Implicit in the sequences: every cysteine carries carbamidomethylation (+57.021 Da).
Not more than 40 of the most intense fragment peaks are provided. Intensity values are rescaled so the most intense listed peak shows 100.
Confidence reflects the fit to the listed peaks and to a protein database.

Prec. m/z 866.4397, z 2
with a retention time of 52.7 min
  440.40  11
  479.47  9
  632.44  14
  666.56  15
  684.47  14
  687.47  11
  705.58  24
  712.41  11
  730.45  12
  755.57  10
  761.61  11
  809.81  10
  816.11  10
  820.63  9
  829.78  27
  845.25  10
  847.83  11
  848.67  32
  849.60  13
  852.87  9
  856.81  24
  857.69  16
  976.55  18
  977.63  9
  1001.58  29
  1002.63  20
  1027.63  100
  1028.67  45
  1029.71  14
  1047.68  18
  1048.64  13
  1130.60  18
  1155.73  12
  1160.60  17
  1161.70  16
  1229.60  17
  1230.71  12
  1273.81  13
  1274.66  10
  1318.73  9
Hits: {"NETIILAN(+0.98)TENTELR": "favoured, 80%", "NETIILANTENTELR via the M+1 peak": "outside chance, 15%"}
Deamidation and a 13C precursor both add about 1 Da.
Taxon: Mus musculus
Ion assignments (top candidate): 440.40 (b4-H2O), 632.44 (y5), 666.56 (b6-H2O), 684.47 (b6), 755.57 (b7), 761.61 (y6), 809.81 (y14++)

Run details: This sample is of Mus musculus origin. Recorded for this sample: run type: fraction series; material: brain; extract: whole proteome, in-gel tryptic digest; fraction: 9. Digestion: trypsin. The peptide ions were fragmented by CID; the mass spectrometer was LTQ Orbitrap. Fragments were measured at unit resolution, so match them within 0.5 m/z.